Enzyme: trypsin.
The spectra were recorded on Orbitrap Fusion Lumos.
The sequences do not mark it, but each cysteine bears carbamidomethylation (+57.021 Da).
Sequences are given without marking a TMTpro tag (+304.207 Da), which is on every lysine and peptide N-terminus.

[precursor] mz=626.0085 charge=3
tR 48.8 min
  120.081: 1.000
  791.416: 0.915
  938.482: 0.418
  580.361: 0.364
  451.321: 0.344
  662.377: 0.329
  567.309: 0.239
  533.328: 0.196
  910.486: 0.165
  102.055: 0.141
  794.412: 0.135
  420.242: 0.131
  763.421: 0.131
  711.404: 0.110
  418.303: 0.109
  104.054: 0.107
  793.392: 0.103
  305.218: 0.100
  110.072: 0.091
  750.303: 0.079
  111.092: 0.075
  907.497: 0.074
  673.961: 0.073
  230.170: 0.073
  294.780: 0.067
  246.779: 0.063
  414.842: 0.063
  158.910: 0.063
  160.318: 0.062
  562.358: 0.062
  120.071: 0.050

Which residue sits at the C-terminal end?
Lysine (K).

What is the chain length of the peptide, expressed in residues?
Number of residues: 10.

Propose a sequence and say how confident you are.
LDEEFLNMEK - 0.99

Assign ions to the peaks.
102.055 -> immonium E | 104.054 -> immonium M | 120.081 -> immonium F | 305.218 -> intact tag | 418.303 -> b1 | 451.321 -> y1 | 533.328 -> b2 | 562.358 -> y2-H2O | 580.361 -> y2 | 662.377 -> b3 | 711.404 -> y3 | 763.421 -> a4 | 791.416 -> b4 | 910.486 -> a5 | 938.482 -> b5

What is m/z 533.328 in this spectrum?
That peak, m/z 533.328, is b2: the first 2 residues (LD), charge 1+.

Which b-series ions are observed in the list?
b1, b2, b3, b4 and b5.